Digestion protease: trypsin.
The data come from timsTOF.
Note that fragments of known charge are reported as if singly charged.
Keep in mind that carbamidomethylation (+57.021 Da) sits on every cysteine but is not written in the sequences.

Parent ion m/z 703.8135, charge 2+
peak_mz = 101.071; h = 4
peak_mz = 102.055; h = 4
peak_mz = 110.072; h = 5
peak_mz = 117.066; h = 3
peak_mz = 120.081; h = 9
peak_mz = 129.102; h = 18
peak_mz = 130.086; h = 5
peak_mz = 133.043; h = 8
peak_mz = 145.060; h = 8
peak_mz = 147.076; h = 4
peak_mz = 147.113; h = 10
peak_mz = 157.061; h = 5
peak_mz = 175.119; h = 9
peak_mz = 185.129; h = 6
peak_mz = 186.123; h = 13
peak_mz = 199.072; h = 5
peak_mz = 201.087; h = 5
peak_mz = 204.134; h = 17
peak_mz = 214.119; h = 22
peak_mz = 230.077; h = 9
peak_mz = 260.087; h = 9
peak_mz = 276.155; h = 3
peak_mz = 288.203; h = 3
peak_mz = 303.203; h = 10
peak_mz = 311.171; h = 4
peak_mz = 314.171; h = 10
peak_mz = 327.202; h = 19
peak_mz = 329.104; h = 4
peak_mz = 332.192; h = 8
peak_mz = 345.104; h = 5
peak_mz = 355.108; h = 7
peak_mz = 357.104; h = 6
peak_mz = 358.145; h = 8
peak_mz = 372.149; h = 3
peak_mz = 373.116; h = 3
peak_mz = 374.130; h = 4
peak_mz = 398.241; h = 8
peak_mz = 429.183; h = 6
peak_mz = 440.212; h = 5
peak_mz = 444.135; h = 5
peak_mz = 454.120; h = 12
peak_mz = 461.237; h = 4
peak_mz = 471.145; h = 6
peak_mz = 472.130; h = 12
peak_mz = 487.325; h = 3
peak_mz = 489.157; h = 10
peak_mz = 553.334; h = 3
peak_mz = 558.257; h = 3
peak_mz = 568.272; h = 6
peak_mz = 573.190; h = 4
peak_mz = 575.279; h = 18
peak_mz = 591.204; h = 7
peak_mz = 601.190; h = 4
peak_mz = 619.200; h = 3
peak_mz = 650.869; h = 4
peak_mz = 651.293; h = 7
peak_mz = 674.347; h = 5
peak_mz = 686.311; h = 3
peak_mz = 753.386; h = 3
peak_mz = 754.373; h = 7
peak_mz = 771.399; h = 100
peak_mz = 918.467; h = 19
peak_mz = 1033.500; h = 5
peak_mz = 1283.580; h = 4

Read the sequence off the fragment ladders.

Precursor record: m/z 703.8135 | charge 2+ | neutral mass 1405.612 Da.

Here is the y series, read from the C-terminus and starting from water plus a proton (19.018):
y1 147.113: +128.095 = K
y2 204.134: +57.021 = G
y3 332.192: +128.058 = Q
y4 461.237: +129.045 = E
y5 575.279: +114.042 = N
y6 674.347: +99.068 = V
y7 771.399: +97.052 = P
y8 918.467: +147.068 = F
y9 1033.500: +115.033 = D
From the final y ion to the full peptide (MH+): 373.12 = a gap, left open

b ladder from the N-terminus, baseline proton = 1.007:
b2 145.060: +144.053 = maybe G + S; order not shown
b3 260.087: +115.027 = D
b4 374.130: +114.043 = N
b5 489.157: +115.027 = D

These singly charged ions give only part of the sequence: [gap 144.053]DNDFPVNEQGK.

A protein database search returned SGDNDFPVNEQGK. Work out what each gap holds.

144.053 Da is SG, whose residues add up to 144.053.
Total: 1405.611 Da calculated, 1405.612 Da from the precursor.

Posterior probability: 0.99
Peaks accounted for: 147.113: y1 | 204.134: y2 | 332.192: y3 | 461.237: y4 | 575.279: y5 | 674.347: y6 | 771.399: y7 | 918.467: y8 | 1033.500: y9 | 145.060: b2 | 260.087: b3 | 374.130: b4 | 489.157: b5 | 129.102: y1-H2O | 130.086: y1-NH3 | 186.123: y2-H2O | 558.257: y5-NH3 | 753.386: y7-H2O | 754.373: y7-NH3 | 651.293: y12-H2O 2+ | 357.104: b4-NH3 | 471.145: b5-H2O | 472.130: b5-NH3 | 619.200: b6-NH3 | 117.066: a2 | 214.119: int. VN | 230.077: int. DN | 311.171: int. PVN | 345.104: int. DND | 372.149: int. NEQ | 440.212: int. PVNE | 568.272: int. PVNEQ | 101.071: immonium Q | 102.055: immonium E | 120.081: immonium F